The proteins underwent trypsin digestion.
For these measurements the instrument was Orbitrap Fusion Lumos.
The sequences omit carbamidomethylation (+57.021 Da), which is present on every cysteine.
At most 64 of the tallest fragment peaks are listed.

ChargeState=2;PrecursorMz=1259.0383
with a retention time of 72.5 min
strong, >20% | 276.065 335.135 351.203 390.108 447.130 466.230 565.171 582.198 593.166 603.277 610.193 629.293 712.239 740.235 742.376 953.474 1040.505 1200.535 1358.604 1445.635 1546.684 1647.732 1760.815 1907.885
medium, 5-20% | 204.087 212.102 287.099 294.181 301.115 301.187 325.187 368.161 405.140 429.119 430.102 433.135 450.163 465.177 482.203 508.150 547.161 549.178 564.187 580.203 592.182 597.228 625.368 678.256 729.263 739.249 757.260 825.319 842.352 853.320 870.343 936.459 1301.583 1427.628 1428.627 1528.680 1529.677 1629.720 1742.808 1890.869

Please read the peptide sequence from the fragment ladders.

Taking the precursor at m/z 1259.0383 with its charge of 2+, we get a neutral mass of 2516.062 Da.

y ladder as read from the C-terminus, with water plus a proton (19.018) as the base:
y2 294.181: +275.163 = a gap that fits F + K (order open)
y3 351.203: +57.022 = G
y4 466.230: +115.027 = D
y5 629.293: +163.063 = Y
y6 742.376: +113.083 = L/I
y8 953.474: +211.098 = a gap that fits N + P (order open)
y9 1040.505: +87.031 = S
y10 1200.535: +160.030 = C(+57.02)
y11 1301.583: +101.048 = T
y12 1358.604: +57.021 = G
y13 1445.635: +87.031 = S
y14 1546.684: +101.049 = T
y15 1647.732: +101.048 = T
y16 1760.815: +113.083 = L/I
y17 1907.885: +147.070 = F
Spacing between the final y ion and MH+: 609.18 = an open gap

Reading from the N-terminal end, the b series starts at a proton (1.007):
b2 276.065: +275.058 = a gap that fits C(+57.02) + D (order open)
b3 390.108: +114.043 = N
b4 447.130: +57.022 = G
b5 610.193: +163.063 = Y
b6 757.260: +147.067 = F
b7 870.343: +113.083 = L/I

The steps fix [275.058 Da]NGYFLTTSGTCS[211.098 Da]LYDG[275.163 Da], where a mass stands for residues that they leave open. Leu and Ile weigh the same, so both are written L.

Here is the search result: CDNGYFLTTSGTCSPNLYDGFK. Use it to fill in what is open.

275.058 = C[+57.0215]D (calculated 275.058)
211.098 = PN (calculated 211.096)
275.163 = FK (calculated 275.163)
The whole peptide comes to 2516.062 Da, against 2516.062 measured.

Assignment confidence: near certain
Peak annotations: PN internal 212.10; b2 276.07; DNG internal 287.10; y2 294.18; PNL internal 325.19; NGY internal 335.14; y3 351.20; GYF internal 368.16; b3 390.11; b4-H2O 429.12; b4-NH3 430.10; b4 447.13; DNGY internal 450.16; y4 466.23; NGYF internal 482.20; a5 582.20; b5-H2O 592.18; b5-NH3 593.17; PNLYD internal 603.28; b5 610.19; y5 629.29; a6 729.26; b6-H2O 739.25; b6-NH3 740.24; y6 742.38; b6 757.26; a7 842.35; b7-NH3 853.32; b7 870.34; y8 953.47; y9 1040.51; y10 1200.54; y11 1301.58; y12 1358.60; y13-H2O 1427.63; y13-H2O M+1 1428.63; y13 1445.64; y14-H2O 1528.68; y14-H2O M+1 1529.68; y14 1546.68; y15-H2O 1629.72; y15 1647.73; y16-H2O 1742.81; y16 1760.82; y17-NH3 1890.87; y17 1907.89